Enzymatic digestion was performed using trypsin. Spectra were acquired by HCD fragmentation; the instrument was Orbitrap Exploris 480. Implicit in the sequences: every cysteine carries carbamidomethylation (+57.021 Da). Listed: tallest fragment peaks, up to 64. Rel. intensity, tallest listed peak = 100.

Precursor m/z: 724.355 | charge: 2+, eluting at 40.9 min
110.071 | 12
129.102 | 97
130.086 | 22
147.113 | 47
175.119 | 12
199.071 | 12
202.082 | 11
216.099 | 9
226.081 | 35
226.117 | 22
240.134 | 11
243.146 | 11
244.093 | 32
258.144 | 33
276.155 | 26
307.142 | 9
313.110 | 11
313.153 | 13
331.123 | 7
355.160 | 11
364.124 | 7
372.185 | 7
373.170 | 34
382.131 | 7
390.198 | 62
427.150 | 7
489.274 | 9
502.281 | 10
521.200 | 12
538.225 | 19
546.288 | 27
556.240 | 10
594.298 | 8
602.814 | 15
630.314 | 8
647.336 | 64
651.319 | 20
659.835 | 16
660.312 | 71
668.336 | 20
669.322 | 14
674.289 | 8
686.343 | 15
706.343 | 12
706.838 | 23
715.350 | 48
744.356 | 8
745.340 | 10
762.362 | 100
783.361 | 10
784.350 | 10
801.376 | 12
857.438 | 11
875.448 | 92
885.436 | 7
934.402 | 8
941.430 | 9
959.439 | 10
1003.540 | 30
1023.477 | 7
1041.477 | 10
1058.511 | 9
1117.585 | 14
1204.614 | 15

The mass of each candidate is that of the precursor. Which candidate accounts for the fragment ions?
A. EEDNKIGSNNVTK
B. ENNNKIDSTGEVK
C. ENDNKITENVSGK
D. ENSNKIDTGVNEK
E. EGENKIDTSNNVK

ENSNKIDTGVNEK, listed as D.

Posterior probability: 0.99
Annotated peaks:
129.102	y1-H2O
130.086	y1-NH3
147.113	y1
202.082	int(NS)
216.099	a2
226.081	b2-H2O
243.146	int(NK)
244.093	b2
258.144	y2-H2O
276.155	y2
313.110	b3-H2O
331.123	b3
372.185	y3-H2O
373.170	y3-NH3
390.198	y3
546.288	y5
556.240	b5-NH3
594.298	y11-NH3 2+
602.814	y11 2+
630.314	y6-NH3
647.336	y6
651.319	y12-NH3 2+
659.835	y12 2+
668.336	b6-H2O
669.322	b6-NH3
686.343	b6
715.350	precursor-H2O 2+
744.356	y7-H2O
745.340	y7-NH3
762.362	y7
783.361	b7-H2O
784.350	b7-NH3
801.376	b7
857.438	y8-H2O
875.448	y8
941.430	b9-H2O
959.439	b9
1003.540	y9
1041.477	b10-NH3
1058.511	b10
1117.585	y10
1204.614	y11